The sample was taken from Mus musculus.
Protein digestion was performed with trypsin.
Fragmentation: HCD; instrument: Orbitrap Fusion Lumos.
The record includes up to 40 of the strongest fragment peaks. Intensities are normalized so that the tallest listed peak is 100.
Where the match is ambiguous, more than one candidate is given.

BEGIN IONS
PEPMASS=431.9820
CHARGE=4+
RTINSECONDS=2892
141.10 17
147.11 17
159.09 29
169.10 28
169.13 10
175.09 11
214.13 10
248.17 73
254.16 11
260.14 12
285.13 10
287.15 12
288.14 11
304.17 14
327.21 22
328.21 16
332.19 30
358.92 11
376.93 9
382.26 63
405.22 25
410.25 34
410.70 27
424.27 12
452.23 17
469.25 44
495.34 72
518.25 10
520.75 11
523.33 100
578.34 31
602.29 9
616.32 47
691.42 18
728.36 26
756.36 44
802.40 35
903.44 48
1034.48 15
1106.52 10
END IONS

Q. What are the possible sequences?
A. IGRPVPAMTWFHGQK
Est. probability: 0.99
Next best: none

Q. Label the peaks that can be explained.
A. 147.11 = y1, 332.19 = y3, 469.25 = y4, 616.32 = y5, 802.40 = y6, 903.44 = y7, 452.23 = y7^2, 1034.48 = y8, 327.21 = b3, 424.27 = b4, 523.33 = b5, 691.42 = b7, 495.34 = a5, 141.10 = int. PA-CO, 169.10 = int. PA, 214.13 = int. GR, 260.14 = int. TW-CO, 285.13 = int. FH, 288.14 = int. TW, 410.25 = int. GRPV, 159.09 = Imm-W

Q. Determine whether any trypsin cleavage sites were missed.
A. None.

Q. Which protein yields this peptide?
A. Titin (Ttn, A2ASS6), residues 32442 to 32456.

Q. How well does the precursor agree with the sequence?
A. Calculated m/z 431.9818 implies an error of +0.5 ppm.

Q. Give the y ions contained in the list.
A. y1, y3, y4, y5, y6, y7 and y8.